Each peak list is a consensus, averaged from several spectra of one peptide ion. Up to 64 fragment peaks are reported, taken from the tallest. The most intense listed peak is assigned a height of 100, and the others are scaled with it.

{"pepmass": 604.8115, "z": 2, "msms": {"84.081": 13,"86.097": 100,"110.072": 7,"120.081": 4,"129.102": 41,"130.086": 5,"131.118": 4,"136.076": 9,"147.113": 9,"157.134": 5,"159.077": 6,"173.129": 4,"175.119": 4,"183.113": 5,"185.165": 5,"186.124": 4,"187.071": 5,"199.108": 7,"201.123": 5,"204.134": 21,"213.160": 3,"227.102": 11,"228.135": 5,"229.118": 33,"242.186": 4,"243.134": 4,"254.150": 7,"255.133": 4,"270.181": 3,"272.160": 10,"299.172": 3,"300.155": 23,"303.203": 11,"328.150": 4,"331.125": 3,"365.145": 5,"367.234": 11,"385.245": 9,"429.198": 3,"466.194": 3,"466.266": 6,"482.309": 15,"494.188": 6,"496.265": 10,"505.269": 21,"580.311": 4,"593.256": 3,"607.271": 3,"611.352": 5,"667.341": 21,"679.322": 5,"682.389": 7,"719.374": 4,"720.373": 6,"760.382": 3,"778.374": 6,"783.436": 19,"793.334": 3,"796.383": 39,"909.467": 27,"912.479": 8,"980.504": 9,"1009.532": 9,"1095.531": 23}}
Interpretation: LN(+0.98)AIESNYVGK
Posterior probability: 0.99
Calculated mass: 1207.6085 Da
Intensity explained: 66%
Bond coverage: 10 of 10
Taxon: Escherichia coli
Peak labels:
| m/z | ion |
|---|---|
| 84.081 | Imm-K-NH3 |
| 86.097 | Imm-L/I |
| 129.102 | y1-H2O |
| 130.086 | y1-NH3 |
| 136.076 | Imm-Y |
| 147.113 | y1 |
| 159.077 | internal N(+0.98)A-CO |
| 186.124 | y2-H2O |
| 187.071 | internal N(+0.98)A |
| 201.123 | a2 |
| 204.134 | y2 |
| 229.118 | b2 |
| 243.134 | internal IE |
| 272.160 | a3 |
| 300.155 | b3 |
| 303.203 | y3 |
| 331.125 | internal ESN |
| 365.145 | internal SNY |
| 429.198 | internal N(+0.98)AIE |
| 466.266 | y4 |
| 494.188 | internal ESNY |
| 580.311 | y5 |
| 667.341 | y6 |
| 778.374 | y7-H2O |
| 796.383 | y7 |
| 909.467 | y8 |
| 980.504 | y9 |
| 1095.531 | y10 |

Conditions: The sample was taken from Escherichia coli. Frag. method: HCD.